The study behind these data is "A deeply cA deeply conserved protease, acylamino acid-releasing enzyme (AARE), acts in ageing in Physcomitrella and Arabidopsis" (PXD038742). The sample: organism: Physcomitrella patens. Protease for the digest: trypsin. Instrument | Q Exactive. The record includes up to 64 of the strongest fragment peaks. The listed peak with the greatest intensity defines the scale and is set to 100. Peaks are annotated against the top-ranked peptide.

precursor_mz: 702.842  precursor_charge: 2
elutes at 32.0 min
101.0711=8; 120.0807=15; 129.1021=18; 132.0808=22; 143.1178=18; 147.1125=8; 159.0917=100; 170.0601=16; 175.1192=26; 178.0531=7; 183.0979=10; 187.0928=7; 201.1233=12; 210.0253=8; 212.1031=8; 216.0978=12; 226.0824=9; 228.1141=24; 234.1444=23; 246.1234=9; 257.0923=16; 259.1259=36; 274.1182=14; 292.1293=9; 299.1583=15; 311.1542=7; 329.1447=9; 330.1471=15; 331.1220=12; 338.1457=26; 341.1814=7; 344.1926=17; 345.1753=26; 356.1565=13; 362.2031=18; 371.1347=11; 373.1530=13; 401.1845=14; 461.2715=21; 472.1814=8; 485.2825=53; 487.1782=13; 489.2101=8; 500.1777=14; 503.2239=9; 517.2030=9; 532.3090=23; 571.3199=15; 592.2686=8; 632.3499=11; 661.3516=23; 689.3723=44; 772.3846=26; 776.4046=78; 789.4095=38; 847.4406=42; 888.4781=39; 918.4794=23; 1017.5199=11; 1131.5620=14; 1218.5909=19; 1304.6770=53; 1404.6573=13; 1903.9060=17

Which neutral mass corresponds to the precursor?
1403.669 Da. Working: subtract the proton mass 1.00728 from the m/z, then multiply by 2.

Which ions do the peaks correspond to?
101.0711,Q immonium
129.1021,y1-18
147.1125,y1
159.0917,W immonium
234.1444,y2
246.1234,a2
274.1182,b2
329.1447,internal QEA
331.1220,internal SNE
344.1926,y3-18
345.1753,y3-17
362.2031,y3
371.1347,b3-17
461.2715,y4
489.2101,a4
500.1777,b4-17
517.2030,b4
532.3090,y5
661.3516,y6
772.3846,y7-17
789.4095,y7
888.4781,y8
1017.5199,y9
1131.5620,y10
1218.5909,y11

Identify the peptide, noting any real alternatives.
WSNEVQEAVQSK
Confidence: 0.99
Lower-ranked matches: n/a

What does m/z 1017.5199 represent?
m/z 1017.5199, ion y9, the last 9 residues (EVQEAVQSK), charge 1+.

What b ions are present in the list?
b2 and b4.

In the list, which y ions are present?
y1, y2, y3, y4, y5, y6, y7, y8, y9, y10 and y11.

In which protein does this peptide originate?
Coatomer subunit gamma (LOC112278407, A9TP01, Physcomitrium patens), residues 181 to 192; it is shared, with other genes numbering 2.